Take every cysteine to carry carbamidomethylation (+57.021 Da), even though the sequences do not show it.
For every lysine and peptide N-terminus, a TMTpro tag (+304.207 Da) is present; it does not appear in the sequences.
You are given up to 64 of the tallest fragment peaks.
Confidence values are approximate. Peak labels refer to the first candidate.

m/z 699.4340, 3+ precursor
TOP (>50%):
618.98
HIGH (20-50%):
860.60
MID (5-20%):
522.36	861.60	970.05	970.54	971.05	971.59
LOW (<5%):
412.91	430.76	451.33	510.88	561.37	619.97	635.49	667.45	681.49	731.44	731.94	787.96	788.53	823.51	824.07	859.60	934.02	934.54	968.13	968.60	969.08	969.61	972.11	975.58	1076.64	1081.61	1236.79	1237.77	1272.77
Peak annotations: [(618.98, "b6^2+"), (860.60, "y5"), (861.60, "y5 13C"), (522.36, "y2"), (787.96, "b9^2+"), (731.44, "b8^2+"), (451.33, "y1"), (1236.79, "b6"), (412.91, "b2^2+"), (635.49, "y3"), (510.88, "b4^2+"), (823.51, "b10^2+"), (1076.64, "y7"), (1237.77, "b6 13C"), (1272.77, "y9"), (975.58, "y6")]
Hits:
#1 SKPVTDPQLAK | 99%
Elemental formula: C76[13C]21H165N17[15N]6O26; Share of listed intensity explained: 75%; Organism: Streptomyces formicae; Residues the ladder does not order: S1-K2, P3-V4, P7-Q8

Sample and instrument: Source organism: Streptomyces formicae. Recorded for this sample: material: whole-cell biomass; medium: SFM agar; time: 5 days growth. The proteins were cleaved with trypsin. Instrument: Orbitrap Eclipse (fragmentation by CID). MS2 resolution: low (0.5 m/z tolerance).